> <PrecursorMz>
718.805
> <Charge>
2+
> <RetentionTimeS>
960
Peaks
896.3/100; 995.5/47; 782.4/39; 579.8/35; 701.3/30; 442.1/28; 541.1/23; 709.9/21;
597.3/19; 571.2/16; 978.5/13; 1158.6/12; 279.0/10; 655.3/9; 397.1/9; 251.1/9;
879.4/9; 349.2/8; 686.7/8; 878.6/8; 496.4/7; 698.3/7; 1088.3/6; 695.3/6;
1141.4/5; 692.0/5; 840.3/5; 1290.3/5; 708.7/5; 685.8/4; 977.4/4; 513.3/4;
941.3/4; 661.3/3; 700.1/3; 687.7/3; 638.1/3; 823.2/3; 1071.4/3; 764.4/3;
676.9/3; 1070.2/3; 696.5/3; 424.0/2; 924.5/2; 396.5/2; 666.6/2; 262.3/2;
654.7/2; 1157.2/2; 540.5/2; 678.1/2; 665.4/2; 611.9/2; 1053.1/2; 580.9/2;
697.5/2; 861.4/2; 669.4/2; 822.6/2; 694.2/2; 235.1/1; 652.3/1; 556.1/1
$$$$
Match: DYYVNGQTM(ox)SDK
Probability: 0.99
PTMs: oxidation on M9 | Intensity explained: 78% | Bond coverage: 9 of 11 | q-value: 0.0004 | Observed mass: 1435.595 Da | Termini: one end was not made by the enzyme | Order not shown by the fragments: G6-Q7, D11-K12
Matched peaks: [(896.3, "y8"), (995.5, "y9"), (782.4, "y7"), (579.8, "y10++"), (442.1, "b3"), (541.1, "b4"), (709.9, "precursor-H2O++"), (597.3, "y5"), (978.5, "y9-NH3"), (1158.6, "y10"), (279.0, "b2"), (655.3, "b5"), (251.1, "a2"), (879.4, "y8-NH3"), (349.2, "y3"), (878.6, "y8-H2O"), (496.4, "y4"), (1088.3, "b9"), (695.3, "b6-NH3"), (1141.4, "y10-NH3"), (840.3, "b7"), (977.4, "y9-H2O"), (513.3, "a4"), (941.3, "b8"), (661.3, "y11++"), (638.1, "b5-NH3"), (823.2, "b7-NH3"), (1071.4, "b9-NH3"), (764.4, "y7-H2O"), (696.5, "b6-NH3 isotope"), (424.0, "b3-H2O"), (924.5, "b8-NH3"), (262.3, "y2")]

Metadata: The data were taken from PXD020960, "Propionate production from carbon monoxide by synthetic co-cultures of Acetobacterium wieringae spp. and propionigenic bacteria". Organisms in this study: Acetobacterium wieringae and Anaerotignum neopropionicum DSM 3847. The study asks how a synthetic co-culture of the carboxydotrophic acetogen Acetobacterium wieringae strain JM and the propionigenic Anaerotignum neopropionicum converts carbon monoxide into propionate. Co-cultures grown on CO with acetate were sampled for proteomics at the acetogenic phase (day 4) and at later propionigenic phases (days 11 and 15); gel lanes were cut into slices and measured separately. Conditions of this sample: strain: Acetobacterium wieringae strain JM + Anaerotignum neopropionicum DSM 3847; material: cell pellet; treatment: carbon monoxide with 20 mM acetate; medium: basal medium with 1 mM formate, 0.1 g/L yeast extract, 20 mM acetate, CO/N2/CO2 (50:30:20) headspace; time: day 15; extract: SDS lysate, in-gel trypsin digest; fraction: gel slice 1. Digestion: trypsin. Fragmentation by CID; spectra measured on LTQ Orbitrap. Fragment masses are of low resolution, good to about 0.5 m/z.